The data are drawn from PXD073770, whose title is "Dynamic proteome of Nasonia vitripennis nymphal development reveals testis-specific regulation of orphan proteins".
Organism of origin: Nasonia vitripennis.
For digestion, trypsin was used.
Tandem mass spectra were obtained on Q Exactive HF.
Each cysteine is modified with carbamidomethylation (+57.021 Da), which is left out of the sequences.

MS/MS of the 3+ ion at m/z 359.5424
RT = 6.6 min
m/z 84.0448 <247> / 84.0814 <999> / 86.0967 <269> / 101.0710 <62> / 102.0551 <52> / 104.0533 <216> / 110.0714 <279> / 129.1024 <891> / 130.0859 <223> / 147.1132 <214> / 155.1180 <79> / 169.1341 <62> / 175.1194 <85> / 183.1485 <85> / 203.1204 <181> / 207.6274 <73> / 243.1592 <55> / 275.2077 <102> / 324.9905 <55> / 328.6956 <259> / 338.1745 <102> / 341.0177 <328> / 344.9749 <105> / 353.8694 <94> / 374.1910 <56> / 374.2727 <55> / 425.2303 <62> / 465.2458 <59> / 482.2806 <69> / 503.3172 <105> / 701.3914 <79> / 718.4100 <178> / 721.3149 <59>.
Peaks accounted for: 147.1132 = y1 | 275.2077 = y2 | 374.2727 = y3 | 503.3172 = y4 | 718.4100 = y6 | 425.2303 = y7^2 | 129.1024 = y1-H2O | 130.0859 = y1-NH3 | 243.1592 = y4-H2O^2 | 701.3914 = y6-NH3 | 353.8694 = precursor-NH3^3 | 84.0448 = E-H2O immonium | 84.0814 = K-NH3 immonium | 101.0710 = Q immonium | 102.0551 = E immonium | 104.0533 = M immonium
Top candidate: KVMSQEVKK 99%
Modified residues: none; Elemental formula: C46H85N13O14S; Monoisotopic mass: 1075.6060 Da; Error: -0.6 ppm; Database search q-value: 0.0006